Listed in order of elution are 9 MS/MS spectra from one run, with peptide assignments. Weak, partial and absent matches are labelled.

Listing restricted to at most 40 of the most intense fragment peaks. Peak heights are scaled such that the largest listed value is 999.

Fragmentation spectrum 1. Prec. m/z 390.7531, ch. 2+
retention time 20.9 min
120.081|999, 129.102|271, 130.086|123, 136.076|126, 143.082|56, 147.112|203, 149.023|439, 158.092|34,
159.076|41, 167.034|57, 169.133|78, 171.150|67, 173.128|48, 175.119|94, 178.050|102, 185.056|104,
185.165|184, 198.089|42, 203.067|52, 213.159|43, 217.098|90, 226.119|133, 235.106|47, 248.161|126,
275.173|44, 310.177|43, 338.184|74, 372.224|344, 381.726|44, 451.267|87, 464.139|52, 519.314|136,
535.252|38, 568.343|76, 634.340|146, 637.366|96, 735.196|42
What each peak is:
y1 +K	147.112
y2 +Q	275.173
y3 +P	372.224
y5 +PV	568.343
b2 +VL	213.159
y1-18	129.102
y1-17	130.086
a2	185.165
Sequence: VLPVPQK
Certainty: 40%

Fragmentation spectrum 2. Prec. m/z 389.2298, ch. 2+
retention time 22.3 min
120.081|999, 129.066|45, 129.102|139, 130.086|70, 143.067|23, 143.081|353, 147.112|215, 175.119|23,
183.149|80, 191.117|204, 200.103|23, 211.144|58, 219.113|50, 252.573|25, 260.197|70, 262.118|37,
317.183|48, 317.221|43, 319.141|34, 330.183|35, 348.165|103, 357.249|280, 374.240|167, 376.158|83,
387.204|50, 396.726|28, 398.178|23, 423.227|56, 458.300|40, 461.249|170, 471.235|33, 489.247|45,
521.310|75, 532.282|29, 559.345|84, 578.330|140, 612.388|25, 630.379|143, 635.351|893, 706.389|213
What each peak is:
y1 +K	147.112
y2 +L	260.197
y3 +P	357.249
y4 +T	458.300
y5 +T	559.345
y6 +A	630.379
b2 +FA	219.113
y1-18	129.102
y1-17	130.086
a2	191.117
internal PL-28	183.149
internal PL	211.144
F immonium	120.081
Sequence: FATTPLK
Certainty: 95%
Apparently also in the isolation window: AAGGFGGIK, 2+, precursor 389.22. Ions: b2 143.081, b3 200.103, y3 317.221, y4 374.240, y5 521.310, y6 578.330, y7 635.351, y8 706.389

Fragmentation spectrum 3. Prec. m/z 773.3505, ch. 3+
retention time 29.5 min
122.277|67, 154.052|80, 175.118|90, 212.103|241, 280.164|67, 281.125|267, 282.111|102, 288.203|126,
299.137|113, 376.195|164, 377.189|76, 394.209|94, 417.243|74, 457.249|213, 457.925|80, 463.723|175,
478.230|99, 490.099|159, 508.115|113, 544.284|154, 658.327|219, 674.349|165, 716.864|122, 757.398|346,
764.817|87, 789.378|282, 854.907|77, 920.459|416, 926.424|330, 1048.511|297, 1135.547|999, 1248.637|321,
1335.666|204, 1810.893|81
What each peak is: no assignments
Sequence: unassigned

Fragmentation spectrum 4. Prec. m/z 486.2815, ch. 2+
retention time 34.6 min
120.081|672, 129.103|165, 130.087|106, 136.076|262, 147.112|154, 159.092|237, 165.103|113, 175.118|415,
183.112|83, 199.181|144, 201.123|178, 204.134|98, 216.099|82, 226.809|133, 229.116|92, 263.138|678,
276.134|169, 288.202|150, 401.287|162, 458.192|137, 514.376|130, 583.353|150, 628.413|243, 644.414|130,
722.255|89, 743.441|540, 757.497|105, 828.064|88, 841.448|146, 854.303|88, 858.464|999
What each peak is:
y1 +R	175.118
y2 +L	288.202
y3 +L	401.287
y4 +L	514.376
y5 +N	628.413
y6 +D	743.441
y7 +D	858.464
b2 +ID	229.116
b4 +DN	458.192
y7-17	841.448
a2	201.123
Sequence: IDDNLLLR
Certainty: 99%

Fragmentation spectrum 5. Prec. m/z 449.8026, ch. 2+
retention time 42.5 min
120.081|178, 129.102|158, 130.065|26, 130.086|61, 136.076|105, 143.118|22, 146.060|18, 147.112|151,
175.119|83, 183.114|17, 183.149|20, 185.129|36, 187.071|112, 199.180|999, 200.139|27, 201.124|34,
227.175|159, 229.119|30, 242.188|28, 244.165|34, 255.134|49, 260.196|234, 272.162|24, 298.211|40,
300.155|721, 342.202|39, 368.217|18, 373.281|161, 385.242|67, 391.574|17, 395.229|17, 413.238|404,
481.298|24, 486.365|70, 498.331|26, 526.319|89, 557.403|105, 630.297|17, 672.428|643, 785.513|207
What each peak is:
y1 +K	147.112
y2 +L	260.196
y3 +L	373.281
y4 +L	486.365
y5 +A	557.403
y6 +D	672.428
y7 +I	785.513
b2 +LI	227.175
b3 +D	342.202
b4 +A	413.238
b5 +L	526.319
y1-18	129.102
y1-17	130.086
y2-18	242.188
b4-18	395.229
a2	199.180
a4	385.242
a5	498.331
internal AL	185.129
internal DA	187.071
internal ID-28	201.124
internal ID	229.119
internal ALL	298.211
internal IDA	300.155
Sequence: LIDALLLK
Certainty: 99%

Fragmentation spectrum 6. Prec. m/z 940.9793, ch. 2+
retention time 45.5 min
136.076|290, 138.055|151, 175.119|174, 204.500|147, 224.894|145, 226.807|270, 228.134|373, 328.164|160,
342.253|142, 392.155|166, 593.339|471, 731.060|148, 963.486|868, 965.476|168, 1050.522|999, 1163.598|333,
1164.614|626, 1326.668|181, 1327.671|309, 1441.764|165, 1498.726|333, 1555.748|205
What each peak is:
y1 +R	175.119
y5	593.339
y9	963.486
y10 +S	1050.522
y11 +I	1163.598
y12 +Y	1326.668
b2 +LN	228.134
internal GGNY	392.155
Y immonium	136.076
Sequence: LNVGGNYISPTGDTGLFR
Certainty: 90%

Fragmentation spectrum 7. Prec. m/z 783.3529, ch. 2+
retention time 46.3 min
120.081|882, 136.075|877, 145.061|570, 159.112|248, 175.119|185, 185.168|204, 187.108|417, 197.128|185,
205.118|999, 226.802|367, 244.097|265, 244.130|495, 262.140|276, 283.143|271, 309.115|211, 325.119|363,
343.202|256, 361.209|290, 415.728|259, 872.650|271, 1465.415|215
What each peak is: no assignments
Sequence: none found

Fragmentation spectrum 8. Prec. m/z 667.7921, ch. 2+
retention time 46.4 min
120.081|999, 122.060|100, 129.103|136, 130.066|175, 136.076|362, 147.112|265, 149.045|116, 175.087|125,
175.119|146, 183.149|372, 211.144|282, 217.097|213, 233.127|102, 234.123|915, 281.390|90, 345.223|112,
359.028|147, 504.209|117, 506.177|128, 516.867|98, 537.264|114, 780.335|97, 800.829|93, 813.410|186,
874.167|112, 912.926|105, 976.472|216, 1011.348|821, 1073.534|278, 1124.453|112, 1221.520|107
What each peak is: no assignments
Sequence: none found

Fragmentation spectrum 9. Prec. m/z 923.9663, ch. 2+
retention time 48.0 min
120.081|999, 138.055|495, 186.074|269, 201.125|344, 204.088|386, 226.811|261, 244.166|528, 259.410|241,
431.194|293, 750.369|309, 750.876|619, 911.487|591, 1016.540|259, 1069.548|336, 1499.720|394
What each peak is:
y2 +PK	244.166
y8	911.487
y10 +GT	1069.548
y14	1499.720
y14^2	750.369
b2 +VT	201.125
internal PGFE	431.194
F immonium	120.081
Sequence: VTFPGFEGTPDEVLNPK
Certainty: 90%

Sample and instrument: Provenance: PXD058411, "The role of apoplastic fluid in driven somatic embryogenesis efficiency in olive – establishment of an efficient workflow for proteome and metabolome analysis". The sample material stems from Olea europaea subsp. europaea. Conditioned medium centrifuged, filtered (0.45/0.22 µm), lyophilized, TCA/acetone precipitated (or loaded directly), S-Trap trypsin digestion, C18 StageTip cleanup; nanoLC on 50 cm C18, 90 min gradient, Orbitrap Exploris 240 positive DDA top20 HCD. Recorded for this sample: strain: cultivar Galega vulgar, embryogenic line; material: conditioned culture medium (secretome). The proteins had been digested by trypsin. Acquisition was done on Orbitrap Exploris 240.